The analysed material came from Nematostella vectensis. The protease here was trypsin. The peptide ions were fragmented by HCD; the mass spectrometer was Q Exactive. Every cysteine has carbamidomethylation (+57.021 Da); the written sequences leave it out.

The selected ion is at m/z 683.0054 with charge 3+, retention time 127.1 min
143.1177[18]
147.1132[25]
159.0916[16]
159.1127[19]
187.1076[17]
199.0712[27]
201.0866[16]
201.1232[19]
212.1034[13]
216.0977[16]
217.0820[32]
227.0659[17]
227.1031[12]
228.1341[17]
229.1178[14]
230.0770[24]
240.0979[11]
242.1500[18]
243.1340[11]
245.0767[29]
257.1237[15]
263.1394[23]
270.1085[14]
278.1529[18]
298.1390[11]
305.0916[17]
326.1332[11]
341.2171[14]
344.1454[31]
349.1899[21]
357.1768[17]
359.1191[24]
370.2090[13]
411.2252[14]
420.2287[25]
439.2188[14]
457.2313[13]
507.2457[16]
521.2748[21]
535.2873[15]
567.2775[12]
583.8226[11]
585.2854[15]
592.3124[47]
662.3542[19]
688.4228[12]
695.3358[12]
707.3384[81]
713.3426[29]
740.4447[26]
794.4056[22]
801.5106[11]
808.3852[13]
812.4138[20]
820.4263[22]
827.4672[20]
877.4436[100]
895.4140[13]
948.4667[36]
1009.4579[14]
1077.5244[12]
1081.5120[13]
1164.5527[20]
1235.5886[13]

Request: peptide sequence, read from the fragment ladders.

In neutral form, the 3+ precursor at m/z 683.0054 has a mass of 2045.994 Da.

Starting from water plus a proton (19.018), the y series reads from the C-terminus:
y1 147.1132: +128.0954 = K
y2 278.1529: +131.0397 = M
y3 349.1899: +71.0370 = A
y4 420.2287: +71.0388 = A
y5 521.2748: +101.0461 = T
y6 592.3124: +71.0376 = A
y7 707.3384: +115.0260 = D
y8 820.4263: +113.0879 = L/I
y9 877.4436: +57.0173 = G
y11 1077.5244: +200.0808 = possibly A + E
y12 1164.5527: +87.0283 = S
y13 1235.5886: +71.0359 = A
Subtract the last y ion from the whole peptide (MH+): 811.41 = an open gap

b ladder as read from the N-terminus, with a proton (1.007) as the base:
b2 245.0767: +244.0694 = possibly D + E, or M(+15.99) + P
b3 344.1454: +99.0687 = V
b4 457.2313: +113.0859 = L/I
b5 585.2854: +128.0541 = Q
b6 713.3426: +128.0572 = Q
b7 812.4138: +99.0712 = V

The steps fix [244.0694]VLQQVAS[200.0808]GLDATAAMK, where a mass stands for residues that they leave open. L stands for leucine or isoleucine, which have the same mass.

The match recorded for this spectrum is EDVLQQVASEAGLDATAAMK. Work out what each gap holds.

ED accounts for the 244.0694 gap (calc. 244.070).
EA accounts for the 200.0808 gap (calc. 200.080).
The whole peptide comes to 2045.994 Da, against 2045.994 measured.

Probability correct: 0.99
Interpreted peaks: 147.11 y1, 278.15 y2, 349.19 y3, 420.23 y4, 521.27 y5, 592.31 y6, 707.34 y7, 820.43 y8, 877.44 y9, 1077.52 y11, 1164.55 y12, 1235.59 y13, 245.08 b2, 344.15 b3, 457.23 b4, 585.29 b5, 713.34 b6, 812.41 b7, 227.07 b2-H2O, 326.13 b3-H2O, 567.28 b5-H2O, 695.34 b6-H2O, 794.41 b7-H2O, 1081.51 b10-H2O, 217.08 a2, 201.09 int EA, 201.12 int LD-CO, 228.13 int QV, 229.12 int LD, 242.15 int LQ, 257.12 int QQ, 341.22 int VLQ, 357.18 int AGLD, 370.21 int LQQ